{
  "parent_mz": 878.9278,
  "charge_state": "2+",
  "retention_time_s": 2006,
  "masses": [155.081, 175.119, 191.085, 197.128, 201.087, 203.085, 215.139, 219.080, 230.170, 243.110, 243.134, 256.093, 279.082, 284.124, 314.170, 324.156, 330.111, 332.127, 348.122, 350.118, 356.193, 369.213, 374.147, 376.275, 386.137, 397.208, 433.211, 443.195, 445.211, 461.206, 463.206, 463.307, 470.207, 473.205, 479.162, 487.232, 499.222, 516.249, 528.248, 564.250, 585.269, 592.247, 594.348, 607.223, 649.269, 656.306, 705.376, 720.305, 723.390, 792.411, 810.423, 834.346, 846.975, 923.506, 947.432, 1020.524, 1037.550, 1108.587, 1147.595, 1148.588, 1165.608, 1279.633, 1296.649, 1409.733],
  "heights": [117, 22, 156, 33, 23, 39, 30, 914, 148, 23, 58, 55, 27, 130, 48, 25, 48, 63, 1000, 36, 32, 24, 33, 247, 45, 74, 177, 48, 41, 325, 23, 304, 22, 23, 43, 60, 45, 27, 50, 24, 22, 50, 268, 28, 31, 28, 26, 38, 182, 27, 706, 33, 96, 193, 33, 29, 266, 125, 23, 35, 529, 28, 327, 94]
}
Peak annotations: 155.08 is b2-CH4SO; 191.09 is a2; 201.09 is internal-AE; 215.14 is internal-EI-CO; 219.08 is b2; 230.17 is intact tag; 243.11 is internal-GAN; 243.13 is internal-EI; 284.12 is b3-CH4SO; 314.17 is internal-AEI; 330.11 is b3-H2O; 348.12 is b3; 356.19 is internal-GANI; 374.15 is internal-MGAN; 376.28 is y1; 397.21 is b4-CH4SO; 433.21 is a4; 443.20 is b4-H2O; 445.21 is internal-AEIM; 461.21 is b4; 463.31 is y2; 528.25 is b5-CH4SO; 564.25 is a5; 585.27 is b6-CH4SO; 592.25 is b5; 594.35 is y3; 649.27 is b6; 656.31 is b7-CH4SO; 705.38 is y11++; 720.31 is b7; 723.39 is y4; 792.41 is y5-H2O; 810.42 is y5; 834.35 is b8; 923.51 is y6; 947.43 is b9; 1020.52 is y7-NH3; 1037.55 is y7; 1108.59 is y8; 1147.60 is y9-H2O; 1148.59 is y9-NH3; 1165.61 is y9; 1279.63 is y10-NH3; 1296.65 is y10; 1409.73 is y11
Candidate: M(ox)AEIMGANISEMSK(tmt), very high
Mods: oxidation on M1 and a TMT 6/10/11-plex tag on K14
Theoretical neutral mass: 1755.8408 Da
Share of listed intensity explained: 91%
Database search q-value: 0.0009
Taxon: Oceanidesulfovibrio marinus
Order taken from the database: M1-A2

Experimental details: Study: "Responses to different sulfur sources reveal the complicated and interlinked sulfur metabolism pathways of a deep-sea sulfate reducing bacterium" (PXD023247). Source organism: Oceanidesulfovibrio marinus. Sample details: run type: fraction series; strain: CS1; material: cells. Proteolysis was carried out with trypsin. Fragmentation was carried out by HCD, with Q Exactive Plus as the instrument.